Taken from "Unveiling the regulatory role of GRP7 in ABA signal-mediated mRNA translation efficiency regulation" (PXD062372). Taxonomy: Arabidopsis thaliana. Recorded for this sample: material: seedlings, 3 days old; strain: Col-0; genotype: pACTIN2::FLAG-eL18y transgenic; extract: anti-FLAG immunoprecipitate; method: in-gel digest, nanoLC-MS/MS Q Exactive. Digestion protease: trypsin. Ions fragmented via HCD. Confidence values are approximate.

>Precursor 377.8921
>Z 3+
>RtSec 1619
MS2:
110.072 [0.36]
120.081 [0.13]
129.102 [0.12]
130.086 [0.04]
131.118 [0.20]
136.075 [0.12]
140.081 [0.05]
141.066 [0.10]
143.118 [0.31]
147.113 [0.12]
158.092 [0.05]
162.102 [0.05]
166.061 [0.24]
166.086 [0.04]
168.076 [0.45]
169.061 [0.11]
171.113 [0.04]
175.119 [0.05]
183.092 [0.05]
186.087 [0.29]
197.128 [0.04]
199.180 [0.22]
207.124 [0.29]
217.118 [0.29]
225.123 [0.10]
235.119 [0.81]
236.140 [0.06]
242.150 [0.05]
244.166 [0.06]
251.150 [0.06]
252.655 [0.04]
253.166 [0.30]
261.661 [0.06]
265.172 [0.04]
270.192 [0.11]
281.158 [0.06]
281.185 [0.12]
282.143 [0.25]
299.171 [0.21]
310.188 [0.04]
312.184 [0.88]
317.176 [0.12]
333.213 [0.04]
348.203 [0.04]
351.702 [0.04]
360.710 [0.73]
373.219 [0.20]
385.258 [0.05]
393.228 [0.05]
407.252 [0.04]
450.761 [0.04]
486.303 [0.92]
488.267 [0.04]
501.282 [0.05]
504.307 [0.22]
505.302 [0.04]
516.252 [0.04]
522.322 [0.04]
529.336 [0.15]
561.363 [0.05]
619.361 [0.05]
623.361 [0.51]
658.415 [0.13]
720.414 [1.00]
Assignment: IQGIPHLRPT
Conf.: near certain
Calculated monoisotopic mass: 1130.6560 Da | Mass error: -1.4 ppm | Organism: Arabidopsis thaliana | Peptide ends: one end was not made by the enzyme
Fragment matches: y2 +PT (217.12) | y3 +R (373.22) | y4 +L (486.30) | y5 +H (623.36) | y5^2 (312.18) | y6 +P (720.41) | y6^2 (360.71) | b2 +IQ (242.15) | b3 +G (299.17) | y6-H2O^2 (351.70) | y9-NH3^2 (501.28) | b2-NH3 (225.12) | b3-H2O (281.16) | b3-NH3 (282.14) | internal GI-CO (143.12) | internal QG-CO (158.09) | internal GI (171.11) | internal QG (186.09) | internal PH-CO (207.12) | internal PH (235.12) | internal HL (251.15) | internal LR (270.19) | internal IPH (348.20) | internal HLR (407.25) | internal PHLR (504.31) | imm H (110.07)